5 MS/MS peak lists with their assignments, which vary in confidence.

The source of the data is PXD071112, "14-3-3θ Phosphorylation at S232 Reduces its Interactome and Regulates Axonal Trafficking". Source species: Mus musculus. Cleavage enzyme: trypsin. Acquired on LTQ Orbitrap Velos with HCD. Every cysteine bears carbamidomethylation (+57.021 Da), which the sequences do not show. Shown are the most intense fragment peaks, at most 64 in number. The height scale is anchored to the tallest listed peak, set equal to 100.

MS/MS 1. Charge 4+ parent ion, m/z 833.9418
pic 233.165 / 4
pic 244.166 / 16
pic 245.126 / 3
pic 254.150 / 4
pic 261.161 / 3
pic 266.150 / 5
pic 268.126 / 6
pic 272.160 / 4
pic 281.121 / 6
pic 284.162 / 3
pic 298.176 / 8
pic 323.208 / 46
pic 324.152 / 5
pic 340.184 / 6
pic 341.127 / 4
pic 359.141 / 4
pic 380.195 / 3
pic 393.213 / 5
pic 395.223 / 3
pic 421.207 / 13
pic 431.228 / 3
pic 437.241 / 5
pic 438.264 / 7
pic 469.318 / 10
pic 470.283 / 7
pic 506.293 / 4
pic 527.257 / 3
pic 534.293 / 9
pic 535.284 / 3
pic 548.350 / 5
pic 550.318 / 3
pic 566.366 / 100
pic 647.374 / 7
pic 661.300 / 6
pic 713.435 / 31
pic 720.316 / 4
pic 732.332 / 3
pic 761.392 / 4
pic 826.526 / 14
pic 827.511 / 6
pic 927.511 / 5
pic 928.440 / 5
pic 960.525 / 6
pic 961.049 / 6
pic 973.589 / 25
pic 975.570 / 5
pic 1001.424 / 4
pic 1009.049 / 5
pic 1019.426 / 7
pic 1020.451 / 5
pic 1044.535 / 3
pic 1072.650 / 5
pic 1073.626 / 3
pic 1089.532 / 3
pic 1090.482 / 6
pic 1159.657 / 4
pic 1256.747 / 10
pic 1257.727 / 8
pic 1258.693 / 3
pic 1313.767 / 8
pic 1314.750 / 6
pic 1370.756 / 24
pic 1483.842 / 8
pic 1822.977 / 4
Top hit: no confident match

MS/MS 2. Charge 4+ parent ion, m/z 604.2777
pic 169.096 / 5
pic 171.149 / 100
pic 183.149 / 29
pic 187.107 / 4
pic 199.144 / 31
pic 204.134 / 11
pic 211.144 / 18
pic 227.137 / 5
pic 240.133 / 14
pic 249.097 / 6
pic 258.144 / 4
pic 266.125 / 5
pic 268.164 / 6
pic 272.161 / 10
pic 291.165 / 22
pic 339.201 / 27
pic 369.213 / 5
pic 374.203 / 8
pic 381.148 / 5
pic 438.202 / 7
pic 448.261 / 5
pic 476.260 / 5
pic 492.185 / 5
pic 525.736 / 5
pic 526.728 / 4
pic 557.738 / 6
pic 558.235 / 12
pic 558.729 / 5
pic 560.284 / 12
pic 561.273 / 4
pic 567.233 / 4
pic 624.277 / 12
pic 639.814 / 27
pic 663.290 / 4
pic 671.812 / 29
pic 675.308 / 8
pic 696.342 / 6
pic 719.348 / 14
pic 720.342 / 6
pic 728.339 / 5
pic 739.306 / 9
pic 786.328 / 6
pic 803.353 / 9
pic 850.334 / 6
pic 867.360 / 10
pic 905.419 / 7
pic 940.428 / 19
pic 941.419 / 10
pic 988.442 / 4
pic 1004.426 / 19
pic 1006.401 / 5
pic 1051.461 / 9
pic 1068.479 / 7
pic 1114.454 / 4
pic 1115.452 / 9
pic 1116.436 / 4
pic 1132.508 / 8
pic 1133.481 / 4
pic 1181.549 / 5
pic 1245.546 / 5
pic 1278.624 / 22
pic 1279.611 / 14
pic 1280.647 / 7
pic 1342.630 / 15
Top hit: none found

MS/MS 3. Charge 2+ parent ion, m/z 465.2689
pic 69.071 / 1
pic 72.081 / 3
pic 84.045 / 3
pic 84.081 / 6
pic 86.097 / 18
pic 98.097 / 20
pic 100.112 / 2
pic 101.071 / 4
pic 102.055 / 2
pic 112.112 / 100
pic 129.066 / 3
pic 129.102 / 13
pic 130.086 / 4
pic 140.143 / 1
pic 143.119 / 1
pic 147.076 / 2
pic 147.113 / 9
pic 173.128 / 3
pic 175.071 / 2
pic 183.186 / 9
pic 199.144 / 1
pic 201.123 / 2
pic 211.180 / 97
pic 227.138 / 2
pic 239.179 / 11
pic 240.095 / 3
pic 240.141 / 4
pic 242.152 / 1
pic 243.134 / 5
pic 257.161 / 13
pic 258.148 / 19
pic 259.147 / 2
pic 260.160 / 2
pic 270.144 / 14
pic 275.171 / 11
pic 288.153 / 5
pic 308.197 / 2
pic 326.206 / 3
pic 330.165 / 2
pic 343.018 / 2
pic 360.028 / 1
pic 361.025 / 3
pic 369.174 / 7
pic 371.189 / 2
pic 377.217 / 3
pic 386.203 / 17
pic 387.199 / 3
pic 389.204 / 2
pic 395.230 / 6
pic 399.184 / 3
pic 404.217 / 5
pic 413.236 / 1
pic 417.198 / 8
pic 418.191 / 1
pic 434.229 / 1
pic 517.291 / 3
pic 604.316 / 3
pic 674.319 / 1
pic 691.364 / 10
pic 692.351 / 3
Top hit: [+26.0157]-VISSIEQK
Certainty: 80%
Runners-up: [+26.0157]-VLSSIEQK (10%)
Mass alone cannot separate the I and L versions.
Peak assignments (top candidate): [(147.113, "y1"), (275.171, "y2"), (404.217, "y3"), (517.291, "y4"), (691.364, "y6"), (239.179, "b2"), (326.206, "b3"), (413.236, "b4"), (129.102, "y1-H2O"), (130.086, "y1-NH3"), (257.161, "y2-H2O"), (258.148, "y2-NH3"), (386.203, "y3-H2O"), (308.197, "b3-H2O"), (395.230, "b4-H2O"), (98.097, "a1"), (211.180, "a2"), (147.076, "int(SS-CO)"), (173.128, "int(IS-CO)"), (175.071, "int(SS)"), (201.123, "int(IS)"), (243.134, "int(IE)"), (270.144, "int(ISS-H2O)"), (288.153, "int(ISS)"), (330.165, "int(SIE)"), (371.189, "int(IEQ)"), (417.198, "int(SSIE)"), (72.081, "Imm-V"), (84.045, "Imm-E-H2O"), (84.081, "Imm-K-NH3"), (86.097, "Imm-L/I"), (101.071, "Imm-Q"), (102.055, "Imm-E")]

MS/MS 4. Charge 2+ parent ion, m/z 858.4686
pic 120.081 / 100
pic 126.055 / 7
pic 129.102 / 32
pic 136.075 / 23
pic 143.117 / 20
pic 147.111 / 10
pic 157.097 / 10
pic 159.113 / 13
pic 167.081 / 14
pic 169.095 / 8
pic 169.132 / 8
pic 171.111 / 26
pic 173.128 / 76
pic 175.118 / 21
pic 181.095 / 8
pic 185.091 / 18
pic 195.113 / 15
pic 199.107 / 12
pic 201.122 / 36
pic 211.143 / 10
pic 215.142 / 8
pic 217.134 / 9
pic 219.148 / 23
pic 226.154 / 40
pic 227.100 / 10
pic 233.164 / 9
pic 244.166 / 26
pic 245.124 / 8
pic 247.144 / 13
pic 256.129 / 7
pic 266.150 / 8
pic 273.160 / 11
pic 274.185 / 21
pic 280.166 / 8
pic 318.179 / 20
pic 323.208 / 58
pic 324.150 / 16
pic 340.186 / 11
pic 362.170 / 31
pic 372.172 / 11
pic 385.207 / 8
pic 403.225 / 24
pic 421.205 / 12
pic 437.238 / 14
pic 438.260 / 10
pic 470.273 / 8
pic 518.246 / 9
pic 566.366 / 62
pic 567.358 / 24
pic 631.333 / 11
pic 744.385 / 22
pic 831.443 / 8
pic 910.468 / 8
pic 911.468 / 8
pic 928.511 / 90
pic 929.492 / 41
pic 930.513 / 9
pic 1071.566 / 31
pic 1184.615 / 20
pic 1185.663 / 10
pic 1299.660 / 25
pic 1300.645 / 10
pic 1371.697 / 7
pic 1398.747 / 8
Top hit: AVFVDLE[+14.0157]PTVIDEVR
Certainty: 90%
Matched intensity: 36%
Peak assignments: [(175.118, "y1"), (274.185, "y2"), (403.225, "y3"), (518.246, "y4"), (631.333, "y5"), (831.443, "y7"), (928.511, "y8"), (1071.566, "y9"), (1299.660, "y11"), (1398.747, "y12"), (171.111, "b2"), (318.179, "b3"), (911.468, "y8-NH3"), (143.117, "a2"), (362.170, "int(FVD)"), (372.172, "int(DLE[+14.0157])"), (120.081, "Imm-F")]

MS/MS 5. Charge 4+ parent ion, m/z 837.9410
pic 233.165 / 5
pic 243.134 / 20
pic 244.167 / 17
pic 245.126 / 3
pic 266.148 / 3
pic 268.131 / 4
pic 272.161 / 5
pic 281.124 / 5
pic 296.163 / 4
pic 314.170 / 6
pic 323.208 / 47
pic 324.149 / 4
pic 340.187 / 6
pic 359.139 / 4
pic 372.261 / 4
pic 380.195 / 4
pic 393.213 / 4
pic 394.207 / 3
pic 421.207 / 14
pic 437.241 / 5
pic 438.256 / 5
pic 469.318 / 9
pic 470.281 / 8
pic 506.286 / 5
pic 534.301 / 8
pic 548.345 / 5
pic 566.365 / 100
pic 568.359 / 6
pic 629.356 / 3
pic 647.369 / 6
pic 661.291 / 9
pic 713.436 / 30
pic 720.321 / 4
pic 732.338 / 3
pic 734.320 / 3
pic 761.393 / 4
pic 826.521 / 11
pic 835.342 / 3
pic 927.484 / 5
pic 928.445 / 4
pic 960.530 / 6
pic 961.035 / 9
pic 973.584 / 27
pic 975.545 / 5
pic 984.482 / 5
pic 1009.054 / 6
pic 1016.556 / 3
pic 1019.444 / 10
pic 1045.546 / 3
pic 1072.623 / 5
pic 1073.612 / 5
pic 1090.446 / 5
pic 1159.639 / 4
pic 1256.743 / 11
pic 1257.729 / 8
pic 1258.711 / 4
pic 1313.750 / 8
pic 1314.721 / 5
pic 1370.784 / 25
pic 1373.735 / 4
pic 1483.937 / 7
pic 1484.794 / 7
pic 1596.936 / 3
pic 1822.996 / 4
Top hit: [+42.0106]-TVAPSTCSKPTCPPPELLGGPSVFIFPPKPK
Certainty: 35%
Runners-up: other (65%)
Peak assignments: [(244.167, "y2"), (372.261, "y3"), (469.318, "y4"), (566.365, "y5"), (713.436, "y6"), (826.521, "y7"), (973.584, "y8"), (1256.743, "y11"), (1313.750, "y12"), (1370.784, "y13"), (1596.936, "y15"), (243.134, "b2"), (314.170, "b3"), (296.163, "b3-H2O"), (393.213, "b4-H2O"), (323.208, "int(PPK)"), (340.187, "int(PEL)"), (359.139, "int(PTC)"), (421.207, "int(PPPE)"), (437.241, "int(PPEL)")]